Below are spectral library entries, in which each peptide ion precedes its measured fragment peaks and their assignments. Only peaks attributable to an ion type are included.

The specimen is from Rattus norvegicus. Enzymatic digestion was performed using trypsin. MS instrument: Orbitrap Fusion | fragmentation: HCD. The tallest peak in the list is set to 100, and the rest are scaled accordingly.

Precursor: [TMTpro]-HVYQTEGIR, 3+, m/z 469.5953
<pre>
136.076,"52" <immonium Y>
158.093,"10" <y(1)-NH3>
175.119,"26" <y(1)>
187.072,"5" <internal EG>
213.087,"3" <internal TE-H2O>
221.640,"15" <b(1)++>
231.098,"3" <internal TE>
271.176,"4" <b(2)++>
288.119,"4" <internal TEG>
292.129,"5" <internal YQ>
305.214,"16" <tag ion>
328.198,"5" <y(3)-NH3>
345.225,"23" <y(3)>
414.279,"39" <a(1)>
442.274,"100" <b(1)>
474.268,"6" <y(4)>
513.347,"6" <a(2)>
541.342,"19" <b(2)>
575.315,"21" <y(5)>
685.364,"8" <y(6)-H2O>
686.346,"11" <y(6)-NH3>
703.374,"12" <y(6)>
704.404,"3" <b(3)>
866.437,"13" <y(7)>
</pre>
Assignment confidence: 0.99

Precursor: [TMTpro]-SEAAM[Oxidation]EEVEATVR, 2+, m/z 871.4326
<pre>
175.119,"48" <y(1)>
257.161,"9" <y(2)-NH3>
305.215,"24" <tag ion>
364.251,"10" <a(1)>
392.247,"29" <b(1)>
446.272,"58" <y(4)>
493.293,"11" <a(2)>
521.289,"25" <b(2)>
592.326,"26" <b(3)>
663.363,"47" <b(4)>
674.383,"33" <y(6)>
803.426,"31" <y(7)>
839.434,"100" <precursor-CH4SO++>
875.444,"14" <b(6)-CH4SO>
932.467,"16" <y(8)>
1004.486,"21" <b(7)-CH4SO>
1015.506,"18" <y(9)-CH4SO>
1086.541,"21" <y(10)-CH4SO>
1103.552,"9" <b(8)-CH4SO>
1157.578,"27" <y(11)-CH4SO>
</pre>
Assignment confidence: 0.99

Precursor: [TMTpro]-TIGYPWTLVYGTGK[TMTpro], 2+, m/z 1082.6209
<pre>
136.076,"9" <immonium Y>
256.145,"9" <internal PW-CO>
284.139,"18" <internal PW>
305.215,"50" <tag ion>
367.177,"23" <internal PWT-H2O>
378.267,"20" <a(1)>
385.187,"16" <internal PWT>
406.262,"99" <b(1)>
451.320,"47" <y(1)>
491.351,"18" <a(2)>
498.270,"14" <internal PWTL>
501.336,"20" <b(2)-H2O>
508.342,"37" <y(2)>
519.346,"43" <b(2)>
548.373,"18" <a(3)>
558.356,"10" <b(3)-H2O>
576.368,"100" <b(3)>
609.391,"20" <y(3)>
666.412,"45" <y(4)>
711.436,"92" <a(4)>
739.431,"96" <b(4)>
829.475,"48" <y(5)>
928.542,"16" <y(6)>
929.545,"16" <y(6) isotope>
1041.623,"10" <y(7)>
</pre>
Assignment confidence: 0.99